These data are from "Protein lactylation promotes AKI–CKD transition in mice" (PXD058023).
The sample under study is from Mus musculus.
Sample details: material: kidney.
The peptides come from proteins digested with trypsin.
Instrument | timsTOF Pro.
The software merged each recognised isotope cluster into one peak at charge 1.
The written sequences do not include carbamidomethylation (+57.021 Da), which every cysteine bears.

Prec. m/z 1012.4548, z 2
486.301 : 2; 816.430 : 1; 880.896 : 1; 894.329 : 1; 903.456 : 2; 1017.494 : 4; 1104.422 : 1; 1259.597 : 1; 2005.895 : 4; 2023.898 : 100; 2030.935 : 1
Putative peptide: SASSDTSEELNSQDSPK[hydroxyisobutyryl]R (tentative, 40%)
Labelled peaks: y3 = 486.301, y6 = 816.430, y15-H2O^2+ = 880.896, b9 = 894.329, y7 = 903.456, y8 = 1017.494, b11-NH3 = 1104.422, precursor = 2023.898